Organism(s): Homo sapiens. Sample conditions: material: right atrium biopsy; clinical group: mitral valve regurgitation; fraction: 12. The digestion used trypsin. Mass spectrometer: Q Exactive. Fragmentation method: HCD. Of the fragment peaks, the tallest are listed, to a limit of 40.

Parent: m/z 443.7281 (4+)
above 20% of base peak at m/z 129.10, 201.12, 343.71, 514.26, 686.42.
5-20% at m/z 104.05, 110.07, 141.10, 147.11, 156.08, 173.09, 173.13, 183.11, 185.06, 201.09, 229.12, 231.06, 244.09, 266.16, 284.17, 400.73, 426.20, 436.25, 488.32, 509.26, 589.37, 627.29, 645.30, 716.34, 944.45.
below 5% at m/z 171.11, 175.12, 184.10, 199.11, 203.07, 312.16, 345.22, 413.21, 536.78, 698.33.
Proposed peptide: DLDDLKKEVAMTEHK - 0.99
Modified residues: none; Formula: C75H126N20O27S; Calculated mass: 1770.8822 Da; Precursor error: +0.6 ppm; Explained intensity: 59%; Backbone bonds with an ion: 9 of 14; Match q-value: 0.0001; Source protein: Sodium/potassium-transporting ATPase subunit alpha-3 (ATP1A3, P13637); Measured neutral mass: 1770.883 Da; Stretches of unproven order: D1-L2, D3-K6, E8-V9
Labelled peaks:
mz,ion
104.05,immonium M
110.07,immonium H
129.10,y(1)-H2O
147.11,y(1)
171.11,int VA
201.12,a(2)
203.07,int DD-CO
229.12,b(2)
231.06,int DD
266.16,y(2)-H2O
284.17,y(2)
413.21,y(3)
514.26,y(4)
536.78,y(9) 2+
627.29,y(5)-H2O
645.30,y(5)
698.33,y(6)-H2O
716.34,y(6)
944.45,y(8)